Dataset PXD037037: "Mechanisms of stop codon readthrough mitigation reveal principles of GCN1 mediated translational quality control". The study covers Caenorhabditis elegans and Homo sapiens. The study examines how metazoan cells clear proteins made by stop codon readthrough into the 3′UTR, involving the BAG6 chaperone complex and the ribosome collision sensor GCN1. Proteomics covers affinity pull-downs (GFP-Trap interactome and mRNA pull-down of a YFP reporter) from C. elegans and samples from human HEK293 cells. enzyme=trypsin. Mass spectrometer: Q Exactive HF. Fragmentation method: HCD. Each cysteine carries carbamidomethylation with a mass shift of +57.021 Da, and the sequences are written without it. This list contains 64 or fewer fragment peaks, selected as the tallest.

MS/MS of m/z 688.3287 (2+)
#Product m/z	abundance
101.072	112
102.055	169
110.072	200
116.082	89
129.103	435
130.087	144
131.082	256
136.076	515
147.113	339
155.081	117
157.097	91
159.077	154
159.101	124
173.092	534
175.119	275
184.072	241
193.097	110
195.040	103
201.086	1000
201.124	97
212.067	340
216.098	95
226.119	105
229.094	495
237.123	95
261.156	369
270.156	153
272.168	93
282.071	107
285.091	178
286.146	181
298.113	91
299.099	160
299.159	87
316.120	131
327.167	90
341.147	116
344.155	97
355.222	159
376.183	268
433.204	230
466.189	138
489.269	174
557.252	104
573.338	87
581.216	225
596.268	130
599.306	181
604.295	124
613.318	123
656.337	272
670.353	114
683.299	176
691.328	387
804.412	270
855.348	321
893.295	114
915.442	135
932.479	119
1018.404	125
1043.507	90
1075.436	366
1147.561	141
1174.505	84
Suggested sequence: NNSQQLSDLDNK
Certainty: confident
Modified residues: none
Calculated mass: 1374.6375 Da
Share of listed intensity explained: 33%
Source protein: Nuclear anchorage protein 1 (anc-1, Q9N4M4)
Organism: Caenorhabditis elegans
Observed mass: 1374.643 Da
Assignments: 147.113 (y1); 261.156 (y2); 376.183 (y3); 489.269 (y4); 604.295 (y5); 691.328 (y6); 804.412 (y7); 1147.561 (y10); 229.094 (b2); 129.103 (y1-H2O); 130.087 (y1-NH3); 915.442 (y8-NH3); 1043.507 (y9-NH3); 212.067 (b2-NH3); 298.113 (b3-H2O); 299.099 (b3-NH3); 344.155 (internal-SQQ); 101.072 (Q immonium)